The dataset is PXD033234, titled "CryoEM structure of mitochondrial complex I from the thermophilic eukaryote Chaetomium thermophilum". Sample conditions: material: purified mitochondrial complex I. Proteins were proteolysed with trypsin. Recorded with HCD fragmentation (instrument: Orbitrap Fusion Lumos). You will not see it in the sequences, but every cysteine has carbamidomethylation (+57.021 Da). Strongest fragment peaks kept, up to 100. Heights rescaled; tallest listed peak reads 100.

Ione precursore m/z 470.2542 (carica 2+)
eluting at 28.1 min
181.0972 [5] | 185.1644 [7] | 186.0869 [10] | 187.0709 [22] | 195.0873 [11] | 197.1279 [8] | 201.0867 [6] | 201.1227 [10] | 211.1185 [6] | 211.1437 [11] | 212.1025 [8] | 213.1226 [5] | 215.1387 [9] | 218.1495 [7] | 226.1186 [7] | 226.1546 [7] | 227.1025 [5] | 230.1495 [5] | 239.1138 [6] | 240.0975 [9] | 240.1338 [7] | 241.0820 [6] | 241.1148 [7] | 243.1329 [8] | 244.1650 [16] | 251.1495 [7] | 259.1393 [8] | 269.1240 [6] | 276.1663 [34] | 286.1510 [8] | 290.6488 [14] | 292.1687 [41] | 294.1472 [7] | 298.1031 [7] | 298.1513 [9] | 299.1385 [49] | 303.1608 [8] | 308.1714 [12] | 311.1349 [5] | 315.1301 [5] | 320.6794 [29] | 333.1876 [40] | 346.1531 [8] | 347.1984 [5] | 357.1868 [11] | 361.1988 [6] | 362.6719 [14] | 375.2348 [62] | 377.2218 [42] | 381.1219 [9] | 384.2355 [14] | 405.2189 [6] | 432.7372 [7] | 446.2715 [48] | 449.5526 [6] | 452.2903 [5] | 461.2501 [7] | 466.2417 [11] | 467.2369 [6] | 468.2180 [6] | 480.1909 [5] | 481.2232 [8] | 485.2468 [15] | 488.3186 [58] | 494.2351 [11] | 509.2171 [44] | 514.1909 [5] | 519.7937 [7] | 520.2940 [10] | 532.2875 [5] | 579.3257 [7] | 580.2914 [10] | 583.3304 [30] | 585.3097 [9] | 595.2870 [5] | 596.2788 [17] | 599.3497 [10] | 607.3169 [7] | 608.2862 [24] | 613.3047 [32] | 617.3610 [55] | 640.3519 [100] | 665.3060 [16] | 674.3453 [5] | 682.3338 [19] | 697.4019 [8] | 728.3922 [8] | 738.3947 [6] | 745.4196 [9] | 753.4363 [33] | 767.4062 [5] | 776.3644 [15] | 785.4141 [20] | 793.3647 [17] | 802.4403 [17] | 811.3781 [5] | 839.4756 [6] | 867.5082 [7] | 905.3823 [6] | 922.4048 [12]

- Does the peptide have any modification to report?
  Modifications to report: none.

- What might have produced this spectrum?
  * GEIGHLGTR - 99%

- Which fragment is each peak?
  y_2 = 276.1663; y_3 = 333.1876; y_4 = 446.2715; y_5 = 583.3304; y_5^2 = 292.1687; y_6 = 640.3519; y_6^2 = 320.6794; y_7 = 753.4363; y_7^2 = 377.2218; b_2 = 187.0709; b_5 = 494.2351; b_6 = 607.3169; y_2-NH3 = 259.1393; y_8-H2O^2 = 432.7372; a_5 = 466.2417; a_6 = 579.3257; precursor-H2O^2 = 461.2501; int IGH = 308.1714

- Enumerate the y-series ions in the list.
  y2, y3, y4, y5, y6 and y7.